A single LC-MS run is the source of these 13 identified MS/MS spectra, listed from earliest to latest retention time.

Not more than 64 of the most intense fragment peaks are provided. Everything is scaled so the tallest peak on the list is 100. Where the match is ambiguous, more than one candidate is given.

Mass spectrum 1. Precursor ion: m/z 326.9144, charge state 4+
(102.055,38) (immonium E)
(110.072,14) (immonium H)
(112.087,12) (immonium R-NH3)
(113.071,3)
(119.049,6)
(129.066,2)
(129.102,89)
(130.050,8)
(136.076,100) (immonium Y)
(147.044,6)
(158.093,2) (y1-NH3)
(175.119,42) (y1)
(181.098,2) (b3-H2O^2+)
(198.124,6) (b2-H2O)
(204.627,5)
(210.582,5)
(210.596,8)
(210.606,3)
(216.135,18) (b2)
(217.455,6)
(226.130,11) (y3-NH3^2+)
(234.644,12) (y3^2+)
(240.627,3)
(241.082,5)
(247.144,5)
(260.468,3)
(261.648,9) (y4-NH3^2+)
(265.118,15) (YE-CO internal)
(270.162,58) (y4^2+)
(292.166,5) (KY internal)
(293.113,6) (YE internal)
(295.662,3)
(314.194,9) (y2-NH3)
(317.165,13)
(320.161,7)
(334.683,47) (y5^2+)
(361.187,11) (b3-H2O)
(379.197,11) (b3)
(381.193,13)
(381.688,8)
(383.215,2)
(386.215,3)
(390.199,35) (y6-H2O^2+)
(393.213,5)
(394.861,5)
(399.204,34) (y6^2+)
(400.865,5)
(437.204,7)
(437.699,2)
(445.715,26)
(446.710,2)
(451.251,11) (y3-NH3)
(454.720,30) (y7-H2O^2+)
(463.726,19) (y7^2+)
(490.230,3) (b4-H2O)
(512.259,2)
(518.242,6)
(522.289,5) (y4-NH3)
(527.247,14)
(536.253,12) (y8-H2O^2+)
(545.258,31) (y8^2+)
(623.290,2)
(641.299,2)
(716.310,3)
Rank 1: SKYEEEAHRR (0.98)
Cleavages seen: 7 of 9; Protein's organism: Homo sapiens

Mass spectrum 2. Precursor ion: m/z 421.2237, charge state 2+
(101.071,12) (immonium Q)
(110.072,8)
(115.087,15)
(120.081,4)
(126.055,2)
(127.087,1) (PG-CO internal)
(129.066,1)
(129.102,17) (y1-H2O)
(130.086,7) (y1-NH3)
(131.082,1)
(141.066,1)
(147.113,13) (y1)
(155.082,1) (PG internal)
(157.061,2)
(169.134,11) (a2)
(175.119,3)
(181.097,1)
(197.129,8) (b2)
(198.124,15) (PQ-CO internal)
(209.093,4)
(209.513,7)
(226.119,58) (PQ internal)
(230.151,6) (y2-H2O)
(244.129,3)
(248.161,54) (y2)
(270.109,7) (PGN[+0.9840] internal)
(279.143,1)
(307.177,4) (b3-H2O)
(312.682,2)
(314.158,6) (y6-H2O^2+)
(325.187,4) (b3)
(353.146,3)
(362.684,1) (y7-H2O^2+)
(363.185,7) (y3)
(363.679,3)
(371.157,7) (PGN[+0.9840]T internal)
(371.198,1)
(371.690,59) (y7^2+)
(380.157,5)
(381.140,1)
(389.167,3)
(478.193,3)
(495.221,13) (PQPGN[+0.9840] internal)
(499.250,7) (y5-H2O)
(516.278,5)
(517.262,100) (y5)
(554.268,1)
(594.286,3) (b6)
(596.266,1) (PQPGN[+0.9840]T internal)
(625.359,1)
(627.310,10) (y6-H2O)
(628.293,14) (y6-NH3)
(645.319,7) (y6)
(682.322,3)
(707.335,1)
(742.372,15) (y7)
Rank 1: VPQPGN[+0.9840]TK (0.99)
Cleavages seen: 6 of 7; Protein's organism: Homo sapiens

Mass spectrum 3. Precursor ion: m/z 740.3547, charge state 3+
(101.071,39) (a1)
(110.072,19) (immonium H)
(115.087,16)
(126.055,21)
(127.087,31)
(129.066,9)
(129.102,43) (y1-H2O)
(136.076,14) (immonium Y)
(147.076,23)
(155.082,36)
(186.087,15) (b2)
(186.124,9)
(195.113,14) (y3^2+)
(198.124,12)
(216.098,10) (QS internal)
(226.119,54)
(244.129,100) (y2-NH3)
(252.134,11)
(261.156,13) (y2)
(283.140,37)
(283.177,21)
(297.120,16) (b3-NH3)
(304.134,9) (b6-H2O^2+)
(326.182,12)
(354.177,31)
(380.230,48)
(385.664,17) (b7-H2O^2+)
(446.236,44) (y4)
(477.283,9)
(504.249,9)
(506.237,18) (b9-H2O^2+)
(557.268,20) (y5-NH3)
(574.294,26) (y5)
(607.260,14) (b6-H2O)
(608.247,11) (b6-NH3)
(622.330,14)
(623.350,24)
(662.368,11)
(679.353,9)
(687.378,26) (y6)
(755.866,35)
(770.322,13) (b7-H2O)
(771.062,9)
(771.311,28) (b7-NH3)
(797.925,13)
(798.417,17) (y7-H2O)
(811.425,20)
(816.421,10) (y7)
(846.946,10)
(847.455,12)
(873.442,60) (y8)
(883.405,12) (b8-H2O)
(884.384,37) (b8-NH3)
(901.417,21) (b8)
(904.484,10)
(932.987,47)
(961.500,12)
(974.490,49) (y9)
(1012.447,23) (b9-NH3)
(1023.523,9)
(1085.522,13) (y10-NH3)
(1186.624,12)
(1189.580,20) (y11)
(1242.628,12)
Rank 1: QGQSSHYIQSQTGEIQGQNK via the M+1 peak (0.90)
Cleavages seen: 11 of 19; Protein's organism: Homo sapiens

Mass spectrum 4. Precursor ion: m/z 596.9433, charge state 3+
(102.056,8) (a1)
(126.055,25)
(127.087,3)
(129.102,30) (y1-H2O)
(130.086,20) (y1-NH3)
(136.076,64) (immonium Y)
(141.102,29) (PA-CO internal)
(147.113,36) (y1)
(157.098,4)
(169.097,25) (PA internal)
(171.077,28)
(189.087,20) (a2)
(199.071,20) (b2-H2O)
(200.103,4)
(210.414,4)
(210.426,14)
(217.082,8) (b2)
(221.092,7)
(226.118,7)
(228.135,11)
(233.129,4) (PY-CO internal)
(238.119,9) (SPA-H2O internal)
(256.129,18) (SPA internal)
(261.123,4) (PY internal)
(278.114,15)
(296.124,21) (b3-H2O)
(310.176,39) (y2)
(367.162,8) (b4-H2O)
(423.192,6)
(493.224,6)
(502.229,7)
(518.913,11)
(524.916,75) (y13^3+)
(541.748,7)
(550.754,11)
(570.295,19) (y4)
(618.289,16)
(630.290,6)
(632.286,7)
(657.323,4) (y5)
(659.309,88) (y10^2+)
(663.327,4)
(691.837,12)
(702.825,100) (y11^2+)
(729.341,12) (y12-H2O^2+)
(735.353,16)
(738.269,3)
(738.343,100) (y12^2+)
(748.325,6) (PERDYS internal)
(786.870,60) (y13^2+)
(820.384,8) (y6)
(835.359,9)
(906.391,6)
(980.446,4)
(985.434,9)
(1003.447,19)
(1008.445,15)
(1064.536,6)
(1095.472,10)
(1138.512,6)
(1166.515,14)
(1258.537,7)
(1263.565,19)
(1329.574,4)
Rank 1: Q[+0.9840]SPASPERDYSPYYK (0.99)
Cleavages seen: 9 of 14; Protein's organism: Homo sapiens

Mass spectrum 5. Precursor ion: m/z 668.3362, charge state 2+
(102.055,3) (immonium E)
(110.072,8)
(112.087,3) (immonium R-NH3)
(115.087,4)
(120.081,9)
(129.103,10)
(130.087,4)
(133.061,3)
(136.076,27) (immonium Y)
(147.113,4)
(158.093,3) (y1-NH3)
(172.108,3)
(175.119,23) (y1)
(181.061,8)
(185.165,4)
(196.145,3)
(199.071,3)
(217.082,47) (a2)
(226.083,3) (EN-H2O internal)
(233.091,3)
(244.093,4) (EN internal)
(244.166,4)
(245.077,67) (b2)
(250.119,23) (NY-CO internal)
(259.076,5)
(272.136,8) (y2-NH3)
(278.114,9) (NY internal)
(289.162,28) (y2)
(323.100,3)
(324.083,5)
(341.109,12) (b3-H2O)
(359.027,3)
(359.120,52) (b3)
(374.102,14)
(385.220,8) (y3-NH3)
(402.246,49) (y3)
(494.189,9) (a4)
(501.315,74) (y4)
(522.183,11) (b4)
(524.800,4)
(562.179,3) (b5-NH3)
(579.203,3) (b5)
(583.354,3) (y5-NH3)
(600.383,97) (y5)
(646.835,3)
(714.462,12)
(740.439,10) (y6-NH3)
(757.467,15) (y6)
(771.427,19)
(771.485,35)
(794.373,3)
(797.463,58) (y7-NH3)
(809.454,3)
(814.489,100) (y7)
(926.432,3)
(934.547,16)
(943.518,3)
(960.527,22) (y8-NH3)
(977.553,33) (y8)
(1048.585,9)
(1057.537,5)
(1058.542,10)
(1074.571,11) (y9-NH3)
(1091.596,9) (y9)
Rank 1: DENYGR[+0.9840]VVLNR (0.99)
Cleavages seen: 9 of 10; Protein's organism: Homo sapiens

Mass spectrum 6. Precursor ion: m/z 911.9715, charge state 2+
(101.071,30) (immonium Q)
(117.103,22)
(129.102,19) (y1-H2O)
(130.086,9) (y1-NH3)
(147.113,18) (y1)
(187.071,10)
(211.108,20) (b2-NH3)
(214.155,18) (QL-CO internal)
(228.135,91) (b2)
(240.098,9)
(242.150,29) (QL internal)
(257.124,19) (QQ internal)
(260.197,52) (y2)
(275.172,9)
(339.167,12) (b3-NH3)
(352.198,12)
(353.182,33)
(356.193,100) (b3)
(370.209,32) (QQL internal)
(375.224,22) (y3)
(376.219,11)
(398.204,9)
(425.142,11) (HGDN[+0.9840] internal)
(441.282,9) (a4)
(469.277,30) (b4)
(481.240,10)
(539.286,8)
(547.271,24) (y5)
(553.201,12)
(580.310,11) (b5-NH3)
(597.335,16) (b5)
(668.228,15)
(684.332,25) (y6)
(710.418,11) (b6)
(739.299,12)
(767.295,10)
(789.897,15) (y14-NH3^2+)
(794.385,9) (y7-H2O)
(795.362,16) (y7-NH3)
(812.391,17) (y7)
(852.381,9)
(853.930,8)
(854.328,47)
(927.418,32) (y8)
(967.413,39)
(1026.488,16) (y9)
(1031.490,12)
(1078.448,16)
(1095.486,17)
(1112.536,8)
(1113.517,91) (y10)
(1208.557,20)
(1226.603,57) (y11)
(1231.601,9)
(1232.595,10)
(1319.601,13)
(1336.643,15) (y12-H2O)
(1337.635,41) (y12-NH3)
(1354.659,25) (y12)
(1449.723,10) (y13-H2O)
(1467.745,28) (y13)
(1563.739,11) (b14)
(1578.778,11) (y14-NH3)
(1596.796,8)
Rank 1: VQQLQISVDQHGDN[+0.9840]LK (0.99)
Cleavages seen: 13 of 15; Protein's organism: Homo sapiens

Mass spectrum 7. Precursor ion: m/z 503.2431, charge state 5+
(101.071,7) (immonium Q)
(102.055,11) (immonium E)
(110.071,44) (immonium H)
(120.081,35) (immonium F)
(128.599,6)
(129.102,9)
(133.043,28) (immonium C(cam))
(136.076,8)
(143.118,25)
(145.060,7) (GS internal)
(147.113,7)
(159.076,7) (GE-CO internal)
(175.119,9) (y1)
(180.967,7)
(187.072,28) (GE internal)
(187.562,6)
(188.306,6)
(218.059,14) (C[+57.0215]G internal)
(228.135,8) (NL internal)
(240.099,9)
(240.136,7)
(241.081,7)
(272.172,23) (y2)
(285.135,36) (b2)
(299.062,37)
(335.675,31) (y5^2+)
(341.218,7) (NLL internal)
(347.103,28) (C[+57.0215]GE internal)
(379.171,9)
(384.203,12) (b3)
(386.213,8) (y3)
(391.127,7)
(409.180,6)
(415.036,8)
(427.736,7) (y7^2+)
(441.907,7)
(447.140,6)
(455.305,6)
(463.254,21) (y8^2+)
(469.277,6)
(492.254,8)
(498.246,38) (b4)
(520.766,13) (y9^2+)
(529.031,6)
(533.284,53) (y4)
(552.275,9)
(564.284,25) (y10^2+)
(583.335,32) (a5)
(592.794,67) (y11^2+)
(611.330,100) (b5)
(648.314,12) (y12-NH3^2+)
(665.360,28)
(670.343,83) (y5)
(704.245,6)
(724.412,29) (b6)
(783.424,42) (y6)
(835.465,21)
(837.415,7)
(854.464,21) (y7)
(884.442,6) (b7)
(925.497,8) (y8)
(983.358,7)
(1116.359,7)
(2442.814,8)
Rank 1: FHVNLLC[+57.0215]GEEQGSDAALHFNPR via the M+1 peak (0.90)
Cleavages seen: 17 of 21; Protein's organism: Homo sapiens

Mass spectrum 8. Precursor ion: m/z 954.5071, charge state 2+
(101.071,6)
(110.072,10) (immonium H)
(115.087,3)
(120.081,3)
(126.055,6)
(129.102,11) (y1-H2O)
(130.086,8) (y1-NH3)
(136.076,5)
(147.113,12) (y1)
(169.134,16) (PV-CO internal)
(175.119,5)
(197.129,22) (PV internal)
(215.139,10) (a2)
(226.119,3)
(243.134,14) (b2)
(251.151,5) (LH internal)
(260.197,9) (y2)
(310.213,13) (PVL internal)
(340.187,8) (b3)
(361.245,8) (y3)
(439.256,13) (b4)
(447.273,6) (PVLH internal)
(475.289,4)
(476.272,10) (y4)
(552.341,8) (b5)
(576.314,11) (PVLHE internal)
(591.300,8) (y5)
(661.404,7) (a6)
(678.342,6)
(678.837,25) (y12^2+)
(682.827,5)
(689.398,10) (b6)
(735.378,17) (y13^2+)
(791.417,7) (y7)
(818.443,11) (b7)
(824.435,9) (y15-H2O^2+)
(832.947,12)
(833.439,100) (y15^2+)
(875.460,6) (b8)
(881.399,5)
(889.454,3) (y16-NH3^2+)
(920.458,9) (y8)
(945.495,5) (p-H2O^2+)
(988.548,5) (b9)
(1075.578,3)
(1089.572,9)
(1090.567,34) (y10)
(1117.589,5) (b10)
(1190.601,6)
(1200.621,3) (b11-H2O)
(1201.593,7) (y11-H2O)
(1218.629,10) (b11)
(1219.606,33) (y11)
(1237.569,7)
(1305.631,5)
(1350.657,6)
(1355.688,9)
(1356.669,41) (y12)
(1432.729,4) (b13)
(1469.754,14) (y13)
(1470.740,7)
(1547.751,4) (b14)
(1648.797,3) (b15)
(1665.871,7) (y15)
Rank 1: LEPVLHEGLETVDN[+0.9840]TLK (0.99)
Cleavages seen: 15 of 16; Protein's organism: Homo sapiens

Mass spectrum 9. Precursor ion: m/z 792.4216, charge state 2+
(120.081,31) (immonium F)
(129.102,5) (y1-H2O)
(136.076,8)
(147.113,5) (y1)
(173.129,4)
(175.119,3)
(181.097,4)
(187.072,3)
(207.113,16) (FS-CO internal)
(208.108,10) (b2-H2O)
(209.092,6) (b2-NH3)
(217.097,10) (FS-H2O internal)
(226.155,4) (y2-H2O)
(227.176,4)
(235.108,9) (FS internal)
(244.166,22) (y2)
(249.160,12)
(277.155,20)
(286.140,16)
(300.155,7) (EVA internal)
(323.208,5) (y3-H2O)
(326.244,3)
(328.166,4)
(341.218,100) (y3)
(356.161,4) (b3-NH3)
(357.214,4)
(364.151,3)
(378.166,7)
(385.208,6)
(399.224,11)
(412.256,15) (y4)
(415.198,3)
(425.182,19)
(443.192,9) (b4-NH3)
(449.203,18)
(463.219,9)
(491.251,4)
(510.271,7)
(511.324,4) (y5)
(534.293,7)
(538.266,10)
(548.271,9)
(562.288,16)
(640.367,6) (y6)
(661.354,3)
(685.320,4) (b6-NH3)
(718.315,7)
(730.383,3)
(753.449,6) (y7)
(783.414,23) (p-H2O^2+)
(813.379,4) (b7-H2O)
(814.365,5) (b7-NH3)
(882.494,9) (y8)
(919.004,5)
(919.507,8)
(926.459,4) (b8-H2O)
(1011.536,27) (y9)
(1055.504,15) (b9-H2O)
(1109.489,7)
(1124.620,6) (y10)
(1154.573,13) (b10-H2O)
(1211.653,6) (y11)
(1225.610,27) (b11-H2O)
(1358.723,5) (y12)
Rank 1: QPFSIEEIEVAPPK (0.99)
Cleavages seen: 12 of 13; Protein's organism: Homo sapiens

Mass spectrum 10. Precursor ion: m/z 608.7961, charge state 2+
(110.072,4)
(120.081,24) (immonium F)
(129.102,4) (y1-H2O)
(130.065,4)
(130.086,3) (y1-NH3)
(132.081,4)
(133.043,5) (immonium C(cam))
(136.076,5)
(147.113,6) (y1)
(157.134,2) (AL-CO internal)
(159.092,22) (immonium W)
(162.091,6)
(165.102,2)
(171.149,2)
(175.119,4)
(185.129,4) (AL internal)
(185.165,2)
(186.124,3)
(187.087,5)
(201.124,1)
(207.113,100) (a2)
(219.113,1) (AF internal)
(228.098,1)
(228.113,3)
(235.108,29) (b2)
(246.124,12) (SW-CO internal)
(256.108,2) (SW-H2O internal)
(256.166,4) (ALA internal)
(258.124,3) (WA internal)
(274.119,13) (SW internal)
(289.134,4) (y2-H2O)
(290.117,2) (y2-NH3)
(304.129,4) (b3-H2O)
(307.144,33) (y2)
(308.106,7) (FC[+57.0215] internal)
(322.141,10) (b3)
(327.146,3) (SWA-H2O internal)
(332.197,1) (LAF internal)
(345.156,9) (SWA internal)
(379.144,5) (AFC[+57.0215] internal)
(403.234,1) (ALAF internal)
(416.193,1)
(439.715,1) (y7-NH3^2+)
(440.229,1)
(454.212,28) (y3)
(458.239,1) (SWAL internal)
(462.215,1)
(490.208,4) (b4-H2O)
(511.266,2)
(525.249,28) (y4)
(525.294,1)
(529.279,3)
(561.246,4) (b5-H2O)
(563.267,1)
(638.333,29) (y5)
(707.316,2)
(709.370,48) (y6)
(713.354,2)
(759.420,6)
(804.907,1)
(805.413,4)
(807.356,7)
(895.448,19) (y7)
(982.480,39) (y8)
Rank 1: SFSWALAFC[+57.0215]K (0.99)
Cleavages seen: 8 of 9

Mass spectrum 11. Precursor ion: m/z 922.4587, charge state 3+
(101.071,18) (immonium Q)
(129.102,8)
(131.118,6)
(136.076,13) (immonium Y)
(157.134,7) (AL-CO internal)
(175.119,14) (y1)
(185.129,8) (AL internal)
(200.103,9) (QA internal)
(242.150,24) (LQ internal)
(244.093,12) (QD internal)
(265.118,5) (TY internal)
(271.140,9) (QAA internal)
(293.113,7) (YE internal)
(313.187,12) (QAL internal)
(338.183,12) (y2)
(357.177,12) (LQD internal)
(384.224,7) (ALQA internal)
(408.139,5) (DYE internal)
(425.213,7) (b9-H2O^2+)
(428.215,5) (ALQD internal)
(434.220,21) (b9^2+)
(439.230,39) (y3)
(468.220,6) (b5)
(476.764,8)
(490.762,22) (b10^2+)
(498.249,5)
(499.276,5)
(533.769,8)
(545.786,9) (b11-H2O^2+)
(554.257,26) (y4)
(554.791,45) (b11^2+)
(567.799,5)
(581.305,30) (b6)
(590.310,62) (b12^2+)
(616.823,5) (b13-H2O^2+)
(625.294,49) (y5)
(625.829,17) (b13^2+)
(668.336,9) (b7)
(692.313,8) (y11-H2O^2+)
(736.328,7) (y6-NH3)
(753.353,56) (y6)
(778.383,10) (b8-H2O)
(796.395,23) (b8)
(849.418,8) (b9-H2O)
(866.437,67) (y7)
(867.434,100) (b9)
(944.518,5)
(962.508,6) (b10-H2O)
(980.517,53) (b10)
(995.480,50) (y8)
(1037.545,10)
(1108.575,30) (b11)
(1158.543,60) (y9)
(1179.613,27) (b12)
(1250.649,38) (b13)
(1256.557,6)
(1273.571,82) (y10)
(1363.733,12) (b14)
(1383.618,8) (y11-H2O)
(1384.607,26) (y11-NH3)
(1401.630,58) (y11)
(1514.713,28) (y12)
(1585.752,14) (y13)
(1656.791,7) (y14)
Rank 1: ATASHLSQALQAALQDYELQADTYR via the M+1 peak (0.90)
Cleavages seen: 20 of 24; Protein's organism: Homo sapiens

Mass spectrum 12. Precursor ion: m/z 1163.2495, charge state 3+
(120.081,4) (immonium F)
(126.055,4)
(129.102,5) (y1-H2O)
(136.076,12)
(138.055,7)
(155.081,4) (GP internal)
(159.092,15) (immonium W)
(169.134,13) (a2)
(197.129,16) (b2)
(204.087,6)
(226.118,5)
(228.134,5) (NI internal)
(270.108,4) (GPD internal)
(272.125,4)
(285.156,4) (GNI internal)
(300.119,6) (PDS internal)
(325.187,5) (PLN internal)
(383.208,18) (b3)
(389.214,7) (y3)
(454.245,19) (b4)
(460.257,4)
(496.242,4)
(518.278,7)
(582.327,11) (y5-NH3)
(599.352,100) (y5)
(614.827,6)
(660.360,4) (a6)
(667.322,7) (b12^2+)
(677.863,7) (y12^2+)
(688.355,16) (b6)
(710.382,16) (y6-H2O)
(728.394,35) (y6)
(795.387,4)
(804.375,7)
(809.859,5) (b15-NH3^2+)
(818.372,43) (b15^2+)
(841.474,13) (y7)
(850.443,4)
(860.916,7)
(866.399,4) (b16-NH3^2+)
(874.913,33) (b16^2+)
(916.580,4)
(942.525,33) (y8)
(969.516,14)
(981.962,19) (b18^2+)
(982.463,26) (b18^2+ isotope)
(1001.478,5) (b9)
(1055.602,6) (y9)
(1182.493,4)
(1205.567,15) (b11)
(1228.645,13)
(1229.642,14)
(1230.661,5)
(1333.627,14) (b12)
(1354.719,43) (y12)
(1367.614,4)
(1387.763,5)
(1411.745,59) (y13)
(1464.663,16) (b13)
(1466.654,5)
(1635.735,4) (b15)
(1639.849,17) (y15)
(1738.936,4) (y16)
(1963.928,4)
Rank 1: PVWAPHPTDGFQMGNIVDIGPDSLTIEPLNQK via the M+1 peak (0.90)
Cleavages seen: 20 of 31; Protein's organism: Homo sapiens

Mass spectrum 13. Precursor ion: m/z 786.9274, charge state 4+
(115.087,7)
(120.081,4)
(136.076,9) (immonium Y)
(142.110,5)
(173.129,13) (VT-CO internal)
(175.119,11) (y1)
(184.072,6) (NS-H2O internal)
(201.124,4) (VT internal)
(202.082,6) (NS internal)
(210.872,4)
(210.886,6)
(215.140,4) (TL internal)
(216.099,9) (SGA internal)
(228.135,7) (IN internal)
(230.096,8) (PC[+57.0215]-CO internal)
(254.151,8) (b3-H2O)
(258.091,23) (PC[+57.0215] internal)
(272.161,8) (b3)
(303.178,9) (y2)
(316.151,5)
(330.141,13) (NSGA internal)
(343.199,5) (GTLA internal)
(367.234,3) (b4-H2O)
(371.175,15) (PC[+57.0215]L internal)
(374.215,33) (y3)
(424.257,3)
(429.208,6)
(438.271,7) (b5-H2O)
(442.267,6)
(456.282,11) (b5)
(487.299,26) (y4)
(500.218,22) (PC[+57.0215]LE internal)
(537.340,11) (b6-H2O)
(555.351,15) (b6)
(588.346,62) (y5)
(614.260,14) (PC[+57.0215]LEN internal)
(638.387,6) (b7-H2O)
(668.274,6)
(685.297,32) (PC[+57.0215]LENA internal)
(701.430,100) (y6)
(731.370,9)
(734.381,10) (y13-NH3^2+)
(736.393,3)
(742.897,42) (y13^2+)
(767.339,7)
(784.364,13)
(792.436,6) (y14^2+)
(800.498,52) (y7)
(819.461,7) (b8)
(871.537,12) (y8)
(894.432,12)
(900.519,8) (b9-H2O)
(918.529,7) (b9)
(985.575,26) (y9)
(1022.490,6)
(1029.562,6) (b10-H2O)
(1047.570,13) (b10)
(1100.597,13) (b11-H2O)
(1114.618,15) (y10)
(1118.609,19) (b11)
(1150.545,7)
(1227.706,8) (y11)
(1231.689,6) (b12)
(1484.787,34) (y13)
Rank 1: LGTLAVTYVEAINSGAVPC[+57.0215]LENAVITLAQR via the M+1 peak (0.90)
Cleavages seen: 21 of 29; Protein's organism: Homo sapiens

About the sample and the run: Sample: Homo sapiens. The sample: material: stimulated saliva; extract: LysC and trypsin digest; method: nano-LC C18 reversed phase, Q Exactive HF, top12 DDA HCD. Proteolysis was carried out with trypsin. How were the ions fragmented? By HCD.